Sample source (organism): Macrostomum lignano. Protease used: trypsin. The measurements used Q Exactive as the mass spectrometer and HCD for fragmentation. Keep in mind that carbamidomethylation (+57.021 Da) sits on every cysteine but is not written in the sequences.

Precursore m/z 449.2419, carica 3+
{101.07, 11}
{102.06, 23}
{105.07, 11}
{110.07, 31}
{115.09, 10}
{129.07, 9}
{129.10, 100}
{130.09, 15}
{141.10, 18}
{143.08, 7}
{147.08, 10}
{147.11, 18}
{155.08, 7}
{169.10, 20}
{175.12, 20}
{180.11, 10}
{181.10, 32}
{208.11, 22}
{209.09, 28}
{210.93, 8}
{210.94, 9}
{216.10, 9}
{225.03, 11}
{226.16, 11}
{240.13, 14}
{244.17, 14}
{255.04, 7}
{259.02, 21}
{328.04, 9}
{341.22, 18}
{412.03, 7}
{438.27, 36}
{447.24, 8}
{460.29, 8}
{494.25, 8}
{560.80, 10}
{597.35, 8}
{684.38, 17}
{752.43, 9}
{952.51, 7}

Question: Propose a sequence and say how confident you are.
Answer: QPPAAEGEKPPPK
Est. probability: 0.99
Lower-ranked matches: nothing close

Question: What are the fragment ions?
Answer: 101.07 a1, 102.06 imm E, 129.10 y1-H2O, 130.09 y1-NH3, 147.11 y1, 208.11 b2-H2O, 209.09 b2-NH3, 226.16 y2-H2O, 240.13 internal PAA, 244.17 y2, 341.22 y3, 438.27 y4, 447.24 b5-H2O, 494.25 b10-H2O(2+), 560.80 y11(2+), 752.43 y7, 952.51 y9

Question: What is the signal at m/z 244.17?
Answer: At m/z 244.17 the ion is y2, which denotes the last 2 residues (PK), charge 1+.